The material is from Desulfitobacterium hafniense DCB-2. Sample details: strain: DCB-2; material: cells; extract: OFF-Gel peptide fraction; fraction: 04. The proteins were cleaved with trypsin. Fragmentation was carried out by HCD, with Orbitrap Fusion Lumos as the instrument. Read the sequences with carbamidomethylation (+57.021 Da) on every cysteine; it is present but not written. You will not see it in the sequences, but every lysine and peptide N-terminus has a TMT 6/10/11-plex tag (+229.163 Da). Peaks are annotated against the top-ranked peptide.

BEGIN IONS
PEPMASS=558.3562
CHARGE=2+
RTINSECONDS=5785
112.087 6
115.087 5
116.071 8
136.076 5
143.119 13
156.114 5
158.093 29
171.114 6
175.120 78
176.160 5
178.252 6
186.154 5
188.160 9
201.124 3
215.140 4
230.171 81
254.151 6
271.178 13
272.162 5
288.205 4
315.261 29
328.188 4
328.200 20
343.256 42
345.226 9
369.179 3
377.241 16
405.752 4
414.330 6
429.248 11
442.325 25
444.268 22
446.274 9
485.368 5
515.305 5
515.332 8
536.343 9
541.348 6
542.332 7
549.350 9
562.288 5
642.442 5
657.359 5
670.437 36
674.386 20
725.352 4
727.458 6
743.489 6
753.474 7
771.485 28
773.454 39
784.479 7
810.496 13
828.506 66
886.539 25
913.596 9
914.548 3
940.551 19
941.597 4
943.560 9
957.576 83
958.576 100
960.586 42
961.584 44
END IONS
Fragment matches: 175.120 = y1, 288.205 = y2, 345.226 = y3, 446.274 = y4, 674.386 = y6, 773.454 = y7, 343.256 = b1, 442.325 = b2, 670.437 = b4, 771.485 = b5, 828.506 = b6, 941.597 = b7, 158.093 = y1-NH3, 271.178 = y2-NH3, 328.200 = y3-NH3, 429.248 = y4-NH3, 541.348 = y5-H2O, 542.332 = y5-NH3, 657.359 = y6-NH3, 753.474 = b5-H2O, 810.496 = b6-H2O, 315.261 = a1, 414.330 = a2, 642.442 = a4, 743.489 = a5, 913.596 = a7, 549.350 = p-H2O^2, 143.119 = internal GL-CO, 171.114 = internal GL, 215.140 = internal LT, 254.151 = internal LTG-H2O, 272.162 = internal LTG, 328.188 = internal VDL, 112.087 = immonium R-NH3, 230.171 = intact tag
Putative IDs: {"LVDLTGLR": "99%"}
Modified residues: only the fixed ones | Theoretical neutral mass: 1114.6913 Da | Error: +5.9 ppm | Explained intensity: 58% | From protein: aspartate kinase (Dhaf_3243, B8G1K9) | Protein positions: 163-170 | Protein's organism: Desulfitobacterium hafniense | Precursor neutral mass: 1114.698 Da | Stretches of unproven order: D3-L4